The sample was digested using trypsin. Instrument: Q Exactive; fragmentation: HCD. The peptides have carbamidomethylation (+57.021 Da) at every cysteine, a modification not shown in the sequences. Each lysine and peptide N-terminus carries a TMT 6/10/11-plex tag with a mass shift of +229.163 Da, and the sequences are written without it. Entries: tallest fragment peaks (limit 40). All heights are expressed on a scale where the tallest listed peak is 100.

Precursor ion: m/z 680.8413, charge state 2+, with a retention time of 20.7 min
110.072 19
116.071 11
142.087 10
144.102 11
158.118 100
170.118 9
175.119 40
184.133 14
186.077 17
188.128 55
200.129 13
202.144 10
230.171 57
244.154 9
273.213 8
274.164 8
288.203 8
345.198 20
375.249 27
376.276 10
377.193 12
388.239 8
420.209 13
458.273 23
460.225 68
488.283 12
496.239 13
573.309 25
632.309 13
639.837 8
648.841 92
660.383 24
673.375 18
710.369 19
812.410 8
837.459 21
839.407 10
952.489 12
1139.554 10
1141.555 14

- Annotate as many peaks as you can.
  {"110.072": "H immonium", "175.119": "y1", "230.171": "tag ion", "288.203": "y2", "345.198": "b1", "420.209": "b5^2", "458.273": "y4-64", "460.225": "b2", "573.309": "b3", "648.841": "precursor-64^2", "710.369": "b4", "837.459": "y7-64", "839.407": "b5", "952.489": "y8-64"}

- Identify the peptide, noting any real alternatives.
  DDLHESM(+15.99)LR [99%]

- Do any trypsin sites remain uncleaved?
  Count: 0.

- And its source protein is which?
  Dystonin (Dst, Q91ZU6), residues 1096 to 1104.

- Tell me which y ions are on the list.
  y1 and y2.